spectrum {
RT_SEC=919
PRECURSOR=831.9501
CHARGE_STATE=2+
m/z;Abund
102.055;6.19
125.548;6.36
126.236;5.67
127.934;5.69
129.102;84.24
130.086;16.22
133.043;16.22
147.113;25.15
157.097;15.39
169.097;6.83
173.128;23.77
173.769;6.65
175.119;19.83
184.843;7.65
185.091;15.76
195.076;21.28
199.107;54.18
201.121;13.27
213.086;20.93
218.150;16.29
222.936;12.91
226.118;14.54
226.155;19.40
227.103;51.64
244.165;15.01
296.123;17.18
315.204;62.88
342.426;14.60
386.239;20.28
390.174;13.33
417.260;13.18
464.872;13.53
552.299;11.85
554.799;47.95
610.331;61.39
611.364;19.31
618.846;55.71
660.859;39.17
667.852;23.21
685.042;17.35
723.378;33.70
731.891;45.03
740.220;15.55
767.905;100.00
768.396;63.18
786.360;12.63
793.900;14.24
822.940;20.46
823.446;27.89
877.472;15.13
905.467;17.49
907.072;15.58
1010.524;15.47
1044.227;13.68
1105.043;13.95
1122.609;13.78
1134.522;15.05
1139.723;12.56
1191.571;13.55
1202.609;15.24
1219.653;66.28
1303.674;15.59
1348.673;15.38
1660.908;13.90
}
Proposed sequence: LSPEPSERRPQAPAK (fairly confident, 90%)
Molecular formula: C71H119N23O23; Monoisotopic mass: 1661.8849 Da; Precursor error: +0.4 ppm; Bond coverage: 6 of 14; Measured neutral mass: 1661.886 Da; Order not fixed by the main ion series: L1-S2, P3-E4, P5-Q11
Peak annotations: [(129.10, "y1-H2O"), (1219.65, "y11-NH3"), (315.20, "y3"), (610.33, "y11-NH3^2+"), (618.85, "y11^2+"), (731.89, "y13^2+"), (723.38, "b13^2+"), (823.45, "precursor-NH3^2+"), (147.11, "y1"), (173.13, "a2"), (822.94, "precursor-H2O^2+"), (386.24, "y4"), (218.15, "y2"), (130.09, "y1-NH3"), (1122.61, "y10-NH3"), (201.12, "b2"), (102.06, "imm E")]

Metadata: Recorded for this sample: run type: standard. Fragmentation = HCD. The sample consists of synthetic peptides.